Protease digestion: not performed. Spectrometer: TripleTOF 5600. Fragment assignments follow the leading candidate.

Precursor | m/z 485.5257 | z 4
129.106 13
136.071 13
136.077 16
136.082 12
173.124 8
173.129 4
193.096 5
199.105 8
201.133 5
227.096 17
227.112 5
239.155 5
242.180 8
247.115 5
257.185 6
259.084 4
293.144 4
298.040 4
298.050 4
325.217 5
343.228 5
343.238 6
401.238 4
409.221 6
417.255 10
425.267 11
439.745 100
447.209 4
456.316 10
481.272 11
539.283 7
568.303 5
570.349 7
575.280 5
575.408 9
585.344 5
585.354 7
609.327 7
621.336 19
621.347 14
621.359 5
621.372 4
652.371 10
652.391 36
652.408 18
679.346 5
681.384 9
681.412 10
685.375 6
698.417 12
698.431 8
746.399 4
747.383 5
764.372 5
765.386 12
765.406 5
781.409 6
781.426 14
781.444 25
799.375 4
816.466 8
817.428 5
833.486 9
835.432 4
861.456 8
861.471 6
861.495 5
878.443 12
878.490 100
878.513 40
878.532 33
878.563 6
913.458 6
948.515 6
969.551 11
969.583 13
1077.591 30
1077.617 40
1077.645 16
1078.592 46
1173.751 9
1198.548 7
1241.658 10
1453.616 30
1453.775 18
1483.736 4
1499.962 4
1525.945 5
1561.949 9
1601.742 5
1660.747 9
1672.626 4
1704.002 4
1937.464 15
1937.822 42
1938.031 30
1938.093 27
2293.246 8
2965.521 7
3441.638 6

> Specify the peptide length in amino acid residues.
16 amino acid residues.

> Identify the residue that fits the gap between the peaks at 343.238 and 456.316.
Observed difference: 113.078. Matching residue: leucine or isoleucine (L/I). Residue mass: 113.084.

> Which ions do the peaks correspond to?
* 425.267 = y3 +HRL
* 652.391 = y5 +IN
* 781.426 = y6 +E
* 878.490 = y7 +P
* 439.745 = y7++
* 1078.592 = y9 +SI
* 1241.658 = y10 +Y
* 621.336 = y10++
* 685.375 = y11++ +Q
* 1483.736 = y12 +N
* 609.327 = y15+++ +KTL
* 343.238 = b3 +LKT
* 456.316 = b4 +L
* 698.417 = b6 +NQ
* 861.471 = b7 +Y
* 948.515 = b8 +S
* 861.456 = y7-NH3
* 325.217 = b3-H2O
* 681.384 = b6-NH3
* 817.428 = b14-H2O++
* 833.486 = a7
* 481.272 = precursor-NH3++++
* 747.383 = int(PEINHR)
* 136.077 = imm Y

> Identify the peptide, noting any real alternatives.
LKTLNQYSIPEINHRL
Est. probability: 99%

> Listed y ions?
y3, y5, y6, y7, y9, y10, y11, y12 and y15.

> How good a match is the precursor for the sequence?
The calculated m/z equals 485.5245; accordingly, the error equals +2.6 ppm.

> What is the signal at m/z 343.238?
m/z 343.238 = b3; the first 3 residues (LKT), charge 1+.

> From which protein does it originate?
Carbohydrate sulfotransferase 11 (CHST11, Q9NPF2), residues 161 to 176.